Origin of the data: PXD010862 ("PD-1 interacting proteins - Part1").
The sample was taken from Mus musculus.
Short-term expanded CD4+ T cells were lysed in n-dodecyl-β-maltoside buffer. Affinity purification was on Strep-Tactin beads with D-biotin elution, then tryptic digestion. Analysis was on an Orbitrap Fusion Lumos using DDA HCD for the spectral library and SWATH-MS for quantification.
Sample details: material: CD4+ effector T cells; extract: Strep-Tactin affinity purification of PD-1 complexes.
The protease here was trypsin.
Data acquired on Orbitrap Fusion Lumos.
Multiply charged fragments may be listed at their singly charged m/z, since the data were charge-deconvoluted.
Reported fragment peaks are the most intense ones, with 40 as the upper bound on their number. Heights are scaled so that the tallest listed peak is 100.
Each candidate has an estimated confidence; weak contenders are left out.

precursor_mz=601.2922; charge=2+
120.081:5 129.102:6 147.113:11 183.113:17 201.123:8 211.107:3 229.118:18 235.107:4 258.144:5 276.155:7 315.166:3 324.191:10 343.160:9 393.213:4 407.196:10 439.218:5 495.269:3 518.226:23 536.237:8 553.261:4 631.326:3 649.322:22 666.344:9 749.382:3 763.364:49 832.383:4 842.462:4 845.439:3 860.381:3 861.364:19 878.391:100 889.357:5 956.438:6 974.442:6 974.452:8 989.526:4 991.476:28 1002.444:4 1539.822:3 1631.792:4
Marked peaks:
m/z 120.081: imm F
m/z 129.102: y1-H2O
m/z 147.113: y1
m/z 258.144: y2-H2O
m/z 276.155: y2
m/z 407.196: y3
m/z 518.226: y4-H2O
m/z 536.237: y4
m/z 553.261: b4
m/z 649.322: y5
m/z 666.344: b5
Proposed sequence: LFYELEMEK
Probability correct: 99%
Modifications: none; Elemental formula: C56H84N10O17S; Monoisotopic mass: 1200.5737 Da; Explained intensity: 25%; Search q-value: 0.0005; Protein match: Coiled-coil domain-containing protein 160 (Ccdc160, Q3UYG1); Protein's organism: Mus musculus; Order not shown by the fragments: L1-E4